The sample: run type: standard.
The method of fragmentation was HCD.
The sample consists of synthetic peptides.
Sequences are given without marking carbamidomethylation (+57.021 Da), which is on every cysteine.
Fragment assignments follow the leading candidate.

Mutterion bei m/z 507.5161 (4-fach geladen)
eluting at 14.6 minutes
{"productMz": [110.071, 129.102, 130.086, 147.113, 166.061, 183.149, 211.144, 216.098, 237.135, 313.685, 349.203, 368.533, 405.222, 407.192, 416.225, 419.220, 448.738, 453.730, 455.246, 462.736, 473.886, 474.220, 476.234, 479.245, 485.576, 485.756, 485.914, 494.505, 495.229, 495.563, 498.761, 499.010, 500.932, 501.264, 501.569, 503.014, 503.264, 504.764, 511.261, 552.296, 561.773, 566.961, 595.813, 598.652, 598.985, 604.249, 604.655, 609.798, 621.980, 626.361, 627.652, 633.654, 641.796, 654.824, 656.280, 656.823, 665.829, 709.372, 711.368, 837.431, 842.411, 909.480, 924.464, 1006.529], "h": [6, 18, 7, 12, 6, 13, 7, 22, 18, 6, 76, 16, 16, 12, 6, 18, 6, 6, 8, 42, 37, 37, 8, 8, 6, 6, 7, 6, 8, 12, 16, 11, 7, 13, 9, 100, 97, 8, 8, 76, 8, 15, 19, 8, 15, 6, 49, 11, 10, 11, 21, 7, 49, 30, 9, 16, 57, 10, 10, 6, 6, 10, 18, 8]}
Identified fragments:
- 147.113: y1
- 626.361: y5
- 313.685: y5++
- 349.203: y6++
- 909.480: y8
- 455.246: y8++
- 1006.529: y9
- 552.296: y10++
- 368.533: y10+++
- 595.813: y11++
- 566.961: y15+++
- 604.655: y16+++
- 485.756: y17++++
- 216.098: b2
- 837.431: b7
- 419.220: b7++
- 924.464: b8
- 462.736: b8++
- 511.261: b9++
- 665.829: b12++
- 627.652: b17+++
- 129.102: y1-H2O
- 130.086: y1-NH3
- 453.730: b8-H2O++
- 656.823: b12-H2O++
- 503.014: precursor-H2O++++
- 503.264: precursor-NH3++++
- 407.192: PPPD internal
- 110.071: immonium H
Possible sequences:
1. SQLNRTHSPPPDAPRPEK: high
Calculated monoisotopic mass: 2026.0344 Da
Explained intensity: 63%
Measured neutral mass: 2026.035 Da